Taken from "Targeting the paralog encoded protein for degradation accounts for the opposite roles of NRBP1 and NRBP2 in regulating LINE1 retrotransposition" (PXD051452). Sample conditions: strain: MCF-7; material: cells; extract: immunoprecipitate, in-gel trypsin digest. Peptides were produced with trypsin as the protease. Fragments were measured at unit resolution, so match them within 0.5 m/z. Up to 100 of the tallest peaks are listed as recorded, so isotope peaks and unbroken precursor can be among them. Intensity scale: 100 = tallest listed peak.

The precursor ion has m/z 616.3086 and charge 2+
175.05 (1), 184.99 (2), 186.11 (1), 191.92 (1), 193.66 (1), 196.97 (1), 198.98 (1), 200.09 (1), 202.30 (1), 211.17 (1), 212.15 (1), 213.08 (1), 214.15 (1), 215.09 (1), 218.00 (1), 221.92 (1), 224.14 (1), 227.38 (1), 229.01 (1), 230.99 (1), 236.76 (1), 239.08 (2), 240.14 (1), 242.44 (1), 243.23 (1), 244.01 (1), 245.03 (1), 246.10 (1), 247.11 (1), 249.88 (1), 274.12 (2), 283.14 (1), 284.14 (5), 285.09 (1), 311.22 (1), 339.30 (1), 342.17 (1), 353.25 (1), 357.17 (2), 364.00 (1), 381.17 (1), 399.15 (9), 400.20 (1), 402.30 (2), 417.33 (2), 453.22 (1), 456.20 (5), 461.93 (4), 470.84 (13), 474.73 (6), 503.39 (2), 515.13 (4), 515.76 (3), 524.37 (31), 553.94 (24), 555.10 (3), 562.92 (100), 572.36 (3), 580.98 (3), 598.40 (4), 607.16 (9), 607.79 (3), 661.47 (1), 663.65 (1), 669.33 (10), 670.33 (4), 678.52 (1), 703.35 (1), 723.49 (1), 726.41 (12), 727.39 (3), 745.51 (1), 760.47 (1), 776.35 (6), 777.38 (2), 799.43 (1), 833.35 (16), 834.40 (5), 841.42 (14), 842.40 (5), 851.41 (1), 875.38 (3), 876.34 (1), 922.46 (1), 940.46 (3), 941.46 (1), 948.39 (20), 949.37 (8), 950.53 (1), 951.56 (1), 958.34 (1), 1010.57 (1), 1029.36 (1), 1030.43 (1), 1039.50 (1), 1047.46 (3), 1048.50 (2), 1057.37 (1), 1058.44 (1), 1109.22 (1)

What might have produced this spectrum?
  ALVDGP[Oxidation]C[Carbamidomethyl]TQVR (0.90)

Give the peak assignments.
184.99 is b2, 284.14 is b3, 399.15 is b4, 400.20 is b4 13C, 402.30 is y3, 456.20 is b5, 474.73 is y8++, 503.39 is y4, 524.37 is y9++, 580.98 is y10++, 607.16 is parent-H2O++, 776.35 is y6, 777.38 is y6 13C, 833.35 is y7, 834.40 is y7 13C, 940.46 is b9-H2O, 948.39 is y8, 949.37 is y8 13C, 1047.46 is y9, 1048.50 is y9 13C

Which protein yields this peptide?
Large ribosomal subunit protein eL14 (RPL14, P50914), residues 36 to 46.

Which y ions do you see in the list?
y3, y4, y6, y7, y8, y9 and y10.

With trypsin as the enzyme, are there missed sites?
Missed sites: 0.